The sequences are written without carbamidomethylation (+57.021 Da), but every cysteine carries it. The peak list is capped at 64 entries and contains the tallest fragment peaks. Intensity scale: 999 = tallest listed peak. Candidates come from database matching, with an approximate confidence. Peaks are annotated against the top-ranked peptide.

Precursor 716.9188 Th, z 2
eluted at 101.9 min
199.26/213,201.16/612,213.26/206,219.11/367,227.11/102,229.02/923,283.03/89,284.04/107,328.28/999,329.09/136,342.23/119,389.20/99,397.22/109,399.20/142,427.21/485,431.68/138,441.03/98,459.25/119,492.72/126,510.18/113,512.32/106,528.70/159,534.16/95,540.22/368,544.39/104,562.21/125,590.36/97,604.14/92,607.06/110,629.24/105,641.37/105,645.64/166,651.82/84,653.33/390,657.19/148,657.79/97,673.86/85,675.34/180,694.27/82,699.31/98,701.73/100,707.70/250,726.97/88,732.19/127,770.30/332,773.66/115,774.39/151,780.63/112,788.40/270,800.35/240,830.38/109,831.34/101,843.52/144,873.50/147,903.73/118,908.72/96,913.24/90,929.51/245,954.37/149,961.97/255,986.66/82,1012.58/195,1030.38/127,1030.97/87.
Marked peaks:
ion	m/z
y2 +LS	219.11
b2 +DL	229.02
b3 +V	328.28
b4 +V	427.21
b5 +L	540.22
b6 +L	653.33
b7 +F	800.35
b8 +E	929.51
b9-H2O	1012.58
a2	201.16
a4	399.20
a5	512.32
Possible peptides:
1) DLVVLLFETALLS 99%
Modified residues: none
Elemental formula: C68H113N13O20
Precursor error: +0.4 ppm
Explained intensity: 43%
Cleavages seen: 8 of 12
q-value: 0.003
Observed mass: 1431.823 Da
Termini: one end was not made by the enzyme
Residues the ladder does not order: D1-L2, T9-L11, L12-S13

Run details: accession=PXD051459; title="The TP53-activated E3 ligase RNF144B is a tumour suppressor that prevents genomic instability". Origin (species): Mus musculus. The study asks which proteins the TP53 target E3 ubiquitin ligase RNF144B controls during suppression of transformation. Oncogene-expressing (E1A and HRas G12V) mouse embryonic fibroblasts carrying a control shRNA against Renilla luciferase or an shRNA against Rnf144b were compared by label-free steady-state proteomics in three biological replicates each. Digestion: trypsin. Tandem mass spectra were obtained on Orbitrap Eclipse by means of HCD fragmentation. Fragment masses are of low resolution, good to about 0.5 m/z.